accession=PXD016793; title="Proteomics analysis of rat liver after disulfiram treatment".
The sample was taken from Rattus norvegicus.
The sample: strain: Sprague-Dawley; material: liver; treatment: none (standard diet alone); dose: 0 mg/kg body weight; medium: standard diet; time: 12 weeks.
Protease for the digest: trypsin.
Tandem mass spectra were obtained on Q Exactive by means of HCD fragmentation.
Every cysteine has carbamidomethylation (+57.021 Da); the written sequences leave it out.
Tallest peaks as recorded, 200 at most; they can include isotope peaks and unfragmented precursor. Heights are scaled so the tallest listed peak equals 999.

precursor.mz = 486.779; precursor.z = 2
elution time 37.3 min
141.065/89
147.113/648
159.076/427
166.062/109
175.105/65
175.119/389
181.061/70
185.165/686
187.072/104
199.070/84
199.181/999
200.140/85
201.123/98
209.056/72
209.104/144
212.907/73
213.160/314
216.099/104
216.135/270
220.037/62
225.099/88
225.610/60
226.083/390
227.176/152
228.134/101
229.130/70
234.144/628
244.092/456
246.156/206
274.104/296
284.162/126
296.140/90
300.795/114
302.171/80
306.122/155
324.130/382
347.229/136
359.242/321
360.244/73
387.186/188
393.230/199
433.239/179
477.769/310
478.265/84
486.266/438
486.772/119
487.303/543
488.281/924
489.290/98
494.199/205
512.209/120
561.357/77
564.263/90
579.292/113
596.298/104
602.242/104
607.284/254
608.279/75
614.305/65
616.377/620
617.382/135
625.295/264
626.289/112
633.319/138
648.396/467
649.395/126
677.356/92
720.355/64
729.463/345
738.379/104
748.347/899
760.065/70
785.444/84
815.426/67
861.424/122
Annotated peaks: [(175.119, "y1 +R"), (246.156, "y2 +A"), (359.242, "y3 +I"), (616.377, "y5 +KE"), (729.463, "y6 +L"), (244.092, "b2 +EN"), (614.305, "b5 +LKE"), (229.130, "y2-NH3"), (226.083, "b2-H2O"), (596.298, "b5-H2O"), (216.099, "a2"), (477.769, "parent-H2O(2+)"), (478.265, "parent-NH3(2+)"), (360.244, "y3 M+1"), (617.382, "y5 M+1")]
ID: ENLKEIAR [98%]
Molecular formula: C41H73N13O14
Theoretical neutral mass: 971.5400 Da
Intensity explained: 22%
Order not shown by the fragments: E1-N2, K4-E5
Another precursor seems to contribute: DAHSTLLSK, charge 2, m/z 486.26; its peaks: y1 147.113, b2 187.072, y2 234.144, b3 324.130, y3 347.229, b5 512.209, y5 561.357, b6 625.295, y6 648.396, b7 738.379